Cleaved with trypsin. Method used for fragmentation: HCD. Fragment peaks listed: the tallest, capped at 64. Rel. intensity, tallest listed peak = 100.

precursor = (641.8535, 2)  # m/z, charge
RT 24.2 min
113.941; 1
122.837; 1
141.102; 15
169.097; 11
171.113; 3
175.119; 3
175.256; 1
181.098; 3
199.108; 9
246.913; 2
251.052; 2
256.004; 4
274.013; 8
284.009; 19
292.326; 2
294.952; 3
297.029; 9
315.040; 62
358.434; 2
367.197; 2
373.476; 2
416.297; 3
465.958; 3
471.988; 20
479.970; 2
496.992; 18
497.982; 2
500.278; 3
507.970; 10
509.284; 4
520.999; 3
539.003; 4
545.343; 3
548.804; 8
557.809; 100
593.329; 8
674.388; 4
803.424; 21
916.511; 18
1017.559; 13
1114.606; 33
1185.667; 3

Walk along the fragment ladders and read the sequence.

The precursor ion (m/z 641.8535, charge 2+) has a neutral mass of 1281.692 Da.

y ions, from the C-terminus, starting at water plus a proton (19.018):
y1 175.119: +156.101 = R
y3 416.297: +241.178 = a gap that may be K + L/I (this step gives no order)
y4 545.343: +129.046 = E
y5 674.388: +129.045 = E
y6 803.424: +129.036 = E
y7 916.511: +113.087 = L/I
y8 1017.559: +101.048 = T
y9 1114.606: +97.047 = P
Beyond the last y ion, up to the whole peptide (MH+): 168.09 = a gap that may be A + P (this step gives no order)

Starting from a proton (1.007), the b series reads from the N-terminus:
b2 169.097: +168.090 = a gap that may be A + P (this step gives no order)
b4 367.197: +198.100 = a gap that may be P + T (this step gives no order)

That gives [168.090 Da]PTLEEE[241.178 Da]R; these steps do not settle the rest. Any L could be I.

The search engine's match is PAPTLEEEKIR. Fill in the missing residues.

PA weighs 168.090, for the gap of 168.090.
KI weighs 241.179, for the gap of 241.178.
The whole peptide comes to 1281.693 Da, against 1281.692 measured.

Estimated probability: 99%
Annotation: a2 at 141.102 | b2 at 169.097 | internal-PT-CO at 171.113 | y1 at 175.119 | internal-PT-H2O at 181.098 | internal-PT at 199.108 | b4 at 367.197 | y3 at 416.297 | y8-H2O++ at 500.278 | y8++ at 509.284 | y4 at 545.343 | y9-H2O++ at 548.804 | y9++ at 557.809 | y10++ at 593.329 | y5 at 674.388 | y6 at 803.424 | y7 at 916.511 | y8 at 1017.559 | y9 at 1114.606